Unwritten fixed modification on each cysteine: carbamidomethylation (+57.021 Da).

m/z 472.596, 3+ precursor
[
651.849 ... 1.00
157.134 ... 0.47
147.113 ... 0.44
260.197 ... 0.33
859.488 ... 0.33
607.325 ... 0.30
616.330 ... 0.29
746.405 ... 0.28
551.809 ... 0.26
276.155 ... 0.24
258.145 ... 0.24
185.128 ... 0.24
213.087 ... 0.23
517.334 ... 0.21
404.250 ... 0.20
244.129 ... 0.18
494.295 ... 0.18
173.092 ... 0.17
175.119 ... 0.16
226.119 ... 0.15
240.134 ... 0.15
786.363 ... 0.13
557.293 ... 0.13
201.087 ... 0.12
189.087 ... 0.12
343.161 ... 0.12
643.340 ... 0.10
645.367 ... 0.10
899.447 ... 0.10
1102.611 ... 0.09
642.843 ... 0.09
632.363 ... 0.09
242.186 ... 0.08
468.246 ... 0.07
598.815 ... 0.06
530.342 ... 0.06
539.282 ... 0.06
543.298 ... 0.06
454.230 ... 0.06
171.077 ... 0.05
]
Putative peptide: IAQ(deam)DKLNDIKEK (confident)
Modifications: deamidation on Q3
Molecular formula: C61H106N16O22
Cleavages seen: 11 of 11
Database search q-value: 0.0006
From protein: DNA repair protein RAD50 (RAD50, Q92878)
Protein positions: 939-950
Neutral mass: 1414.766 Da
Order not fixed by the main ion series: none
Ions assigned:
[
651.849 ... 1.00 (y11^2)
157.134 ... 0.47 (a2)
147.113 ... 0.44 (y1)
260.197 ... 0.33 (unknown)
859.488 ... 0.33 (y7)
607.325 ... 0.30 (y10-18^2)
616.330 ... 0.29 (y10^2)
746.405 ... 0.28 (y6)
551.809 ... 0.26 (y9^2)
276.155 ... 0.24 (y2)
258.145 ... 0.24 (y2-18)
185.128 ... 0.24 (b2)
213.087 ... 0.23 (unknown)
517.334 ... 0.21 (y4)
404.250 ... 0.20 (y3)
244.129 ... 0.18 (DK internal)
494.295 ... 0.18 (y8^2)
173.092 ... 0.17 (AQ(deam)-28 internal)
175.119 ... 0.16 (unknown)
226.119 ... 0.15 (unknown)
240.134 ... 0.15 (unknown)
786.363 ... 0.13 (unknown)
557.293 ... 0.13 (b5)
201.087 ... 0.12 (AQ(deam) internal)
189.087 ... 0.12 (unknown)
343.161 ... 0.12 (LND internal)
643.340 ... 0.10 (y11-17^2)
645.367 ... 0.10 (unknown)
899.447 ... 0.10 (b8)
1102.611 ... 0.09 (y9)
642.843 ... 0.09 (y11-18^2)
632.363 ... 0.09 (y5)
242.186 ... 0.08 (KL internal)
468.246 ... 0.07 (unknown)
598.815 ... 0.06 (unknown)
530.342 ... 0.06 (unknown)
539.282 ... 0.06 (b5-18)
543.298 ... 0.06 (y9-17^2)
454.230 ... 0.06 (unknown)
171.077 ... 0.05 (unknown)
]

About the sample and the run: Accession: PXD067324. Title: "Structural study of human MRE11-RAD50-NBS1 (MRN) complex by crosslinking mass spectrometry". The sample was obtained from Homo sapiens. Sample details: material: purified recombinant MRN complex with ATM and DNA; strain: Expi293F (expression host); treatment: BS3 crosslinking with 80 bp dsDNA, ATP and ATM; extract: in-gel trypsin digest. The proteins had been digested by trypsin. Instrument of acquisition: Orbitrap Exploris 480. Where isotope peaks gave a fragment's charge, it was converted to its singly charged m/z.